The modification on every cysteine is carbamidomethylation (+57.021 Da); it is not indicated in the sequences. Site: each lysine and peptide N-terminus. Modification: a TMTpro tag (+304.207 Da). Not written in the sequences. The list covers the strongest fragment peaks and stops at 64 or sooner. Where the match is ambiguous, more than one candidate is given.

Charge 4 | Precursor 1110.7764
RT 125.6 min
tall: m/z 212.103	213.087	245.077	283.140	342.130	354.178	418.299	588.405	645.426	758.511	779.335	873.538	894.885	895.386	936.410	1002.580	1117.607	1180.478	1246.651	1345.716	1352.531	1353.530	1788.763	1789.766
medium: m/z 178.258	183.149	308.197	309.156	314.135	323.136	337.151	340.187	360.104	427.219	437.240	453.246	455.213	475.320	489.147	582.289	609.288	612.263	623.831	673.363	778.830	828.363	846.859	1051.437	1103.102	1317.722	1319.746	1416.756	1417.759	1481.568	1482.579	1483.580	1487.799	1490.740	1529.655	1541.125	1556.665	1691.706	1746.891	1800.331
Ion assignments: y8 at 936.410; y9 at 1051.437; y10 at 1180.478; y12 at 1352.531; y13 at 1481.568; y15 at 1691.706; y16 at 1788.763; y16^2 at 894.885; b1 at 418.299; b2 at 475.320; b3 at 588.405; b4 at 645.426; b5 at 758.511; b6 at 873.538; b7 at 1002.580; b8 at 1117.607; b9 at 1246.651; b10 at 1345.716; b11 at 1416.756; b12 at 1487.799; a10 at 1317.722; int(PN) at 212.103; int(PD) at 213.087; int(DE) at 245.077; int(PNA) at 283.140; int(IPP) at 308.197; int(EIP) at 340.187; int(PDE) at 342.130; int(PNAA) at 354.178; int(DED) at 360.104; int(EIPP) at 437.240; int(PNAAV) at 453.246; int(PDEI) at 455.213; int(DEDE) at 489.147; int(PPLEGD) at 609.288; y16^2+i at 895.386; y12+i at 1353.530; b11+i at 1417.759; y13+i at 1482.579; y13+2i at 1483.580; y16+i at 1789.766
Candidate: LGLGIDEDEVAAEEPNAAVPDEIPPLEGDEDASRMEEVD (0.99)
PTMs: only the fixed ones | Molecular formula: C181[13C]7H296N44[15N]2O75S | Bonds covered: 19 of 38 | Observed mass: 4439.076 Da | Residues the ladder does not order: E13-I23, P25-L26, G28-D29, A32-D39

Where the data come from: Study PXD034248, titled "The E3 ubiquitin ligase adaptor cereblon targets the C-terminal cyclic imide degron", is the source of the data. This sample is of Homo sapiens origin. The digestion used trypsin. For these spectra the fragmentation method was HCD.